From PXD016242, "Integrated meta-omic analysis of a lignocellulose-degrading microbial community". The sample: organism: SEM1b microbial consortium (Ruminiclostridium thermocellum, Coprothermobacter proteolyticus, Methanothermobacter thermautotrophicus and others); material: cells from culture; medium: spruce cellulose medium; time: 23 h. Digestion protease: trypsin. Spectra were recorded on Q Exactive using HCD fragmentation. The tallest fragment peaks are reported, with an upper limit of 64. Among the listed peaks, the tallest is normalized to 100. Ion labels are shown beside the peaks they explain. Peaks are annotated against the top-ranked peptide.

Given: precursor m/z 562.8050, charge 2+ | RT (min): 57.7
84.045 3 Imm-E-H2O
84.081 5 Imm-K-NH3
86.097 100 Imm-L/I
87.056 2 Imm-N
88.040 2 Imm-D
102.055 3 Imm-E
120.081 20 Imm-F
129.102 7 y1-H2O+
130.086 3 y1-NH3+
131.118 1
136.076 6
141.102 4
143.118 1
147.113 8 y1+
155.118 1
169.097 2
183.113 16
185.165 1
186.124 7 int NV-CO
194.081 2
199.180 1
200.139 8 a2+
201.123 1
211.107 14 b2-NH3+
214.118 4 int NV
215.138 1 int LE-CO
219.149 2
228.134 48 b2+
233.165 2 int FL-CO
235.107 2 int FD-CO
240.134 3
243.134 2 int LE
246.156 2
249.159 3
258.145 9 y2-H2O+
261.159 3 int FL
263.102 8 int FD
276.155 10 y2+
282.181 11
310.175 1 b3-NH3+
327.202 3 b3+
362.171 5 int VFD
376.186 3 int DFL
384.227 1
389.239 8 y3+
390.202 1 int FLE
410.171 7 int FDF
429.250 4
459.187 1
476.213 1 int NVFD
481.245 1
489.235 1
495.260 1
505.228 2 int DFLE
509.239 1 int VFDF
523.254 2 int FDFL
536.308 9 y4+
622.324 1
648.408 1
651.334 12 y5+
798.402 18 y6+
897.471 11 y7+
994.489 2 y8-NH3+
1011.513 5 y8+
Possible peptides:
* LNVFDFLEK 99%
PTMs: none
Chemical formula: C54H81N11O15
Calculated monoisotopic mass: 1123.5914 Da
Bond coverage: 8 of 8
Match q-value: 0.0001
Source protein: NADP-dependent oxidoreductase domain protein (Cst_c10160, L7VMX5)
Taxon: Thermoclostridium stercorarium
Order taken from the database: none